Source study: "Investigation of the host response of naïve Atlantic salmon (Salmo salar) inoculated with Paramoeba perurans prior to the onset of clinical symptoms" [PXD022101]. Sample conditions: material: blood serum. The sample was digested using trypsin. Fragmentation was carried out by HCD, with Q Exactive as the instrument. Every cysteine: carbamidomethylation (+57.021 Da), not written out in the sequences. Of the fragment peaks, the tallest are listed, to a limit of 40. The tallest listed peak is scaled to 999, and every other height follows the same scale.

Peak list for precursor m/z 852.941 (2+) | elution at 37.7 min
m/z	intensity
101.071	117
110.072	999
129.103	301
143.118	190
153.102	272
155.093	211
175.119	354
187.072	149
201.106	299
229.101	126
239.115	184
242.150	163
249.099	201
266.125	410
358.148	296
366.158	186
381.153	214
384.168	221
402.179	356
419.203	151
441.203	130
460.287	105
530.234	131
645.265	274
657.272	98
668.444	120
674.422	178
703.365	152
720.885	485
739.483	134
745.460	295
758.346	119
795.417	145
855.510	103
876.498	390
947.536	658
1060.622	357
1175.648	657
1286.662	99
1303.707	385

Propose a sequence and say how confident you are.
YTHQDIAMATITALR
Estimated probability: 0.99

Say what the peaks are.
101.071 [imm(Q)]; 110.072 [imm(H)]; 175.119 [y1]; 239.115 [int. TH]; 266.125 [int. HQ]; 381.153 [int. HQD]; 384.168 [b3-H2O]; 402.179 [b3]; 460.287 [y4]; 530.234 [b4]; 645.265 [b5]; 674.422 [y6]; 720.885 [y13++]; 745.460 [y7]; 758.346 [b6]; 876.498 [y8]; 947.536 [y9]; 1060.622 [y10]; 1175.648 [y11]; 1303.707 [y12]